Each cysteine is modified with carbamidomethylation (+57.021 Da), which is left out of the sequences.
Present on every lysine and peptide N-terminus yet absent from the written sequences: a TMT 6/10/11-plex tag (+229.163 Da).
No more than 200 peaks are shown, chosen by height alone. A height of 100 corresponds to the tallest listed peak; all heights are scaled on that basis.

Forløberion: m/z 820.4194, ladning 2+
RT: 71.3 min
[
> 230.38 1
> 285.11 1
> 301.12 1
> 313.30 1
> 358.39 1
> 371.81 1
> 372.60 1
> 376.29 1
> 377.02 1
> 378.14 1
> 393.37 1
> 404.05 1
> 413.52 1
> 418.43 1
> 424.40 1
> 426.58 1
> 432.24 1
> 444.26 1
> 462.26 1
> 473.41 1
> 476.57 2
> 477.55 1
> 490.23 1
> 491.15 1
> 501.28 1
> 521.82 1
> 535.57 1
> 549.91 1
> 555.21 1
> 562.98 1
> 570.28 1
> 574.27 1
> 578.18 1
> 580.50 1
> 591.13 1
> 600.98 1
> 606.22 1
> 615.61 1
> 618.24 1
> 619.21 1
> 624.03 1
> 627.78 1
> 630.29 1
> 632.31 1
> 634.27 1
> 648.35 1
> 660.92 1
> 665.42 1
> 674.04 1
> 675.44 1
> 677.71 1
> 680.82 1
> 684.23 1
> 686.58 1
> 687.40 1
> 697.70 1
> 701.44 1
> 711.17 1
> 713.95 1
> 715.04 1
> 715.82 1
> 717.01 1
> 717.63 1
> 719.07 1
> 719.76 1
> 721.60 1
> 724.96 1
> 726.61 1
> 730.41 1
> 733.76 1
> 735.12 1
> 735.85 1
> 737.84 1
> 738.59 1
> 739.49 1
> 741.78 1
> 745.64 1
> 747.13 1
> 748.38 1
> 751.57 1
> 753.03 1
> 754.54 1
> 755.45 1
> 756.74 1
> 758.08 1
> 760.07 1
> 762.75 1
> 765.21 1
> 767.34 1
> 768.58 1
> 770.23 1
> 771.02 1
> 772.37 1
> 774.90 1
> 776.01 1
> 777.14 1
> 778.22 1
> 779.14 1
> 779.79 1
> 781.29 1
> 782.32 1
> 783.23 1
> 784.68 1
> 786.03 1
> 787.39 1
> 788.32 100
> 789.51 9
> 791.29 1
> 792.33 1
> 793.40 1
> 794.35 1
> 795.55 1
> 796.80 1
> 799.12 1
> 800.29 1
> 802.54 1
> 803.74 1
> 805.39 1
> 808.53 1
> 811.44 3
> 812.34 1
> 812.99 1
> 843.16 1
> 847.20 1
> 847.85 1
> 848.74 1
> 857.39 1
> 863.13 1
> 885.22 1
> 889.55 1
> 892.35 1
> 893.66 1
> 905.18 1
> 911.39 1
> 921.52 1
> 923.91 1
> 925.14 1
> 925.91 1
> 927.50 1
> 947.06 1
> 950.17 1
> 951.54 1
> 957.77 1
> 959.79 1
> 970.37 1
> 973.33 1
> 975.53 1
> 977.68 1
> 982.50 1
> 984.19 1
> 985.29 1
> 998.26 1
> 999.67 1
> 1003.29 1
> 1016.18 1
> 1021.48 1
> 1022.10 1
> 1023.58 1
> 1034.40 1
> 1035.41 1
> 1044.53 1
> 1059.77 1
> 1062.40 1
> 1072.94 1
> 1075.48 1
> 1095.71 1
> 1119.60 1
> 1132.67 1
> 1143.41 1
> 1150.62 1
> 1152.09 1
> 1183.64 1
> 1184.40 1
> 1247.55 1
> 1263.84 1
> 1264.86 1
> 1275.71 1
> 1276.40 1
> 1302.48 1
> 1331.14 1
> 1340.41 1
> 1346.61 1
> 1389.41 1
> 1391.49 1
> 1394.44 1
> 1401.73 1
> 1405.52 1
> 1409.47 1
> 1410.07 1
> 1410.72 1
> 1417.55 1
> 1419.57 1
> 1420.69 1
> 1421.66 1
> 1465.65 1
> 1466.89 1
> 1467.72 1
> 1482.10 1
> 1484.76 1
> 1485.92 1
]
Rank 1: M[Oxidation]IEEVQSGQFAR (60%)
Neutral mass: 1638.824 Da
Matched peaks:
811.44 precursor-H2O++

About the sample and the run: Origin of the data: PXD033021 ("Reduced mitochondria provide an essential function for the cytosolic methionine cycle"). The sample comes from Paratrimastix pyriformis. Protein cleavage by trypsin. Instrument = Orbitrap Fusion; fragmentation = CID. Fragments were measured at unit resolution, so match them within 0.5 m/z.